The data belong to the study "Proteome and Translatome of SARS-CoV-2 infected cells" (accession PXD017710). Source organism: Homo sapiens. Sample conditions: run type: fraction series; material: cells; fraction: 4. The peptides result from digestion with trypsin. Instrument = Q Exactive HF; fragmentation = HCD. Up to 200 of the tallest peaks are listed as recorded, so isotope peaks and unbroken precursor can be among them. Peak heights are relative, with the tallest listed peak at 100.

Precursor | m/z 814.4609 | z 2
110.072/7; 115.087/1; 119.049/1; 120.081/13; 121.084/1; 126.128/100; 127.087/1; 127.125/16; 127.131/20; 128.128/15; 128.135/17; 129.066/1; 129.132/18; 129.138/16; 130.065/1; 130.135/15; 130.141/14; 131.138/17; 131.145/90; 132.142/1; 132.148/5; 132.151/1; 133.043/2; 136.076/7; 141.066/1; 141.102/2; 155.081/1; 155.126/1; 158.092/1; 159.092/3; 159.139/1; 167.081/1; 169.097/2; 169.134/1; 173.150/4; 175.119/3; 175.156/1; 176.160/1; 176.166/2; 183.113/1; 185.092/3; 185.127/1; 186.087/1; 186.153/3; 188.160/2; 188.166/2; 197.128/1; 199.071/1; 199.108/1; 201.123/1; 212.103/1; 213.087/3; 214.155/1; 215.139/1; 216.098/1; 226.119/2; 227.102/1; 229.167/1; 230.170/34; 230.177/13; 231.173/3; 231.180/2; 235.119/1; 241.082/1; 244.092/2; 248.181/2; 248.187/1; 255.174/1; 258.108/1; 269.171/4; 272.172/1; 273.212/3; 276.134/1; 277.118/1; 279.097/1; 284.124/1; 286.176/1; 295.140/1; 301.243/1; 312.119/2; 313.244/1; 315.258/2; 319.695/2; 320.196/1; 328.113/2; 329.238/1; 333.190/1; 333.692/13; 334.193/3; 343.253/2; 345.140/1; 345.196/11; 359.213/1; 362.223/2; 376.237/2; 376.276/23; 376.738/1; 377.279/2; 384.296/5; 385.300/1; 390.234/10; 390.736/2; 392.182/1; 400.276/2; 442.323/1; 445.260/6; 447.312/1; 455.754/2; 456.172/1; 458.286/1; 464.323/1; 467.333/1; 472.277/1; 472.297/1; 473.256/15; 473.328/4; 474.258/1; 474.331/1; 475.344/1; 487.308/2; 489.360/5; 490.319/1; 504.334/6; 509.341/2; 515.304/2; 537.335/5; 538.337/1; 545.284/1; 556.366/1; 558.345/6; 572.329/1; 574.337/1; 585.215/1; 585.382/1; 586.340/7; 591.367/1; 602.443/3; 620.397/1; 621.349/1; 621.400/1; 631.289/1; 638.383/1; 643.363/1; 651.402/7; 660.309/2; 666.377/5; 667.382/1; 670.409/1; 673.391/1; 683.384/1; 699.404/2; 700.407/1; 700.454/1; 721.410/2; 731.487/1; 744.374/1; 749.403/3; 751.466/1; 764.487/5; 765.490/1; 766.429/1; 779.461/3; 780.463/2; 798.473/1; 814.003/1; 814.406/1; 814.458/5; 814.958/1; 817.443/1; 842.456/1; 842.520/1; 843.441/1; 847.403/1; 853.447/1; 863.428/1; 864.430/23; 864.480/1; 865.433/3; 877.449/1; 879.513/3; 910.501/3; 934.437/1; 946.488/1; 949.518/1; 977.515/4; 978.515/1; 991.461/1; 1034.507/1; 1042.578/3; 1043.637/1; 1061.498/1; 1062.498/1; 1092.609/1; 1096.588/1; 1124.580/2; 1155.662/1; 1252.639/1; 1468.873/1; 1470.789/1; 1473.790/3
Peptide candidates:
* [TMT6plex]-DQIYDIFQK[TMT6plex], probability 0.99
Chemical formula: C70[13C]8H120N14[15N]2O21 | Precursor error: +3.0 ppm | Explained intensity: 68% | Bond coverage: 8 of 8 | Source protein: Eukaryotic initiation factor 4A-I (EIF4A1, P60842) | Taxon: Homo sapiens
Annotated peaks:
F immonium 120.08
F immonium isotope 121.08
reporter 126.13
reporter 127.13
reporter 127.13
reporter 128.13
reporter 128.14
reporter 129.13
reporter 129.14
reporter 130.14
reporter 130.14
reporter 131.14
reporter 131.15
reporter isotope 132.14
reporter isotope 132.15
Y immonium 136.08
cleaved tag 230.17
cleaved tag isotope 231.17
b1 345.20
y1 376.28
y1 isotope 377.28
int IYD 392.18
a2 445.26
b2 473.26
b2 isotope 474.26
y2-NH3 487.31
y2 504.33
a3 558.35
b3 586.34
y3 651.40
a4 721.41
b4 749.40
y4 764.49
y4 isotope 765.49
prec²⁺ 814.46
prec²⁺ isotope 814.96
b5-NH3 847.40
b5 864.43
b5 isotope 865.43
y5 879.51
a6 949.52
b6 977.52
b6 isotope 978.52
y6 1042.58
a7 1096.59
b7 1124.58
y7 1155.66
b8 1252.64